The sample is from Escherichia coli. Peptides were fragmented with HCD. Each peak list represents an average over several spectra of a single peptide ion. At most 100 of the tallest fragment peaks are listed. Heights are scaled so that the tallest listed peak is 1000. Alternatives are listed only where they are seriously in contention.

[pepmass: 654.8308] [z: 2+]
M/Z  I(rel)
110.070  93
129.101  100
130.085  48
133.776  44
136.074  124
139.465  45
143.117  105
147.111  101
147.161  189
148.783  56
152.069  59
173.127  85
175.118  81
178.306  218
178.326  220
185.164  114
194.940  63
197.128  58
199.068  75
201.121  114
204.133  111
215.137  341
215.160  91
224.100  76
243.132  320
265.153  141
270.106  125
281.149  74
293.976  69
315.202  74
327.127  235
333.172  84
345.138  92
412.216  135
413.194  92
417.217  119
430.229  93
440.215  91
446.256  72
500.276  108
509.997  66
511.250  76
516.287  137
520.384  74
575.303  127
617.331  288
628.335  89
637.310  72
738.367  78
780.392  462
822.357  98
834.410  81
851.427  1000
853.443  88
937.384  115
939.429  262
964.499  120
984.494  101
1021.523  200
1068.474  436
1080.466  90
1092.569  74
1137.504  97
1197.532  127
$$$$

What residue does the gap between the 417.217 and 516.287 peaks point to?
For a gap of 99.070, the match is valine (V), with residue mass 99.068.

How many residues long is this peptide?
12 residues.

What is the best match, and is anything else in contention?
ESAGIAYTVNQR
Probability correct: 99%
Alternative assignments: none in contention

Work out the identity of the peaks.
y1 175.12, y3 417.22, y4 516.29, y5 617.33, y6 780.39, y7 851.43, y9 1021.52, y10 1092.57, b4 345.14, y7-NH3 834.41, b2-H2O 199.07, b3-H2O 270.11, b4-H2O 327.13, b5-H2O 440.22, b6-H2O 511.25, imm Y 136.07

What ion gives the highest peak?
m/z 851.427 represents y7, namely the last 7 residues (AYTVNQR), charge 1+.